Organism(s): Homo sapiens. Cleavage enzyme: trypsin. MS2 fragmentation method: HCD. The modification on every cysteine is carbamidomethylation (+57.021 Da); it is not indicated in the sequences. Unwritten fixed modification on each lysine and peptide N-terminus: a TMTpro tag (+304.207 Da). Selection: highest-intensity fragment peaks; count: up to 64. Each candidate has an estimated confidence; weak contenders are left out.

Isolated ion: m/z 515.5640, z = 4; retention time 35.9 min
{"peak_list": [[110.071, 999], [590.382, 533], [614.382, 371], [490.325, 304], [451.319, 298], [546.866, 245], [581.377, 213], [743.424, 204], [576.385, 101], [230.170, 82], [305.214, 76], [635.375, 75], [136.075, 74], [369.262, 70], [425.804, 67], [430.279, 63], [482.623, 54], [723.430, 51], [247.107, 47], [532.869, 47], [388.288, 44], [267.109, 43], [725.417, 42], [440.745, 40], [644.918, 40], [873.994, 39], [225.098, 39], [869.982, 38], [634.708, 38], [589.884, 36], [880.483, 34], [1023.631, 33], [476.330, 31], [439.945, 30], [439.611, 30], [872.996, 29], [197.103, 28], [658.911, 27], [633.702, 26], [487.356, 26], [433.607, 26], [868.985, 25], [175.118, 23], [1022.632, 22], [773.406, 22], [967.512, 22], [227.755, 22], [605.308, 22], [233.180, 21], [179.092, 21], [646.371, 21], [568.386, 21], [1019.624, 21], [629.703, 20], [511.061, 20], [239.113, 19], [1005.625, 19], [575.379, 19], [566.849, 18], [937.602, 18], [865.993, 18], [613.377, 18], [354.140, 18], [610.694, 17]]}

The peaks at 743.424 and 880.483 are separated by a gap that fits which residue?
The gap equals 137.059 and corresponds to histidine (H), which has a residue mass of 137.059.

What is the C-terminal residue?
K = lysine.

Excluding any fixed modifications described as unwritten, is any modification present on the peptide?
Modifications to report: none.

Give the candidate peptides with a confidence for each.
KLELSHEYK
Estimated probability: 99%

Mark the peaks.
| m/z | ion |
|---|---|
| 110.07 | imm H |
| 136.08 | imm Y |
| 197.10 | internal-SH-CO |
| 225.10 | internal-SH |
| 239.11 | internal-HE-CO |
| 267.11 | internal-HE |
| 305.21 | whole tag |
| 354.14 | internal-SHE |
| 369.26 | b1++ |
| 425.80 | b2++ |
| 439.61 | b6+++ |
| 439.95 | b6+++ iso1 |
| 440.75 | y4++ |
| 451.32 | y1 |
| 482.62 | b7+++ |
| 490.33 | b3++ |
| 511.06 | parent-H2O++++ |
| 546.87 | b4++ |
| 581.38 | b5-H2O++ |
| 590.38 | b5++ |
| 614.38 | y2 |
| 658.91 | b6++ |
| 723.43 | b7++ |
| 725.42 | y3-H2O |
| 743.42 | y3 |
| 880.48 | y4 |
| 967.51 | y5 |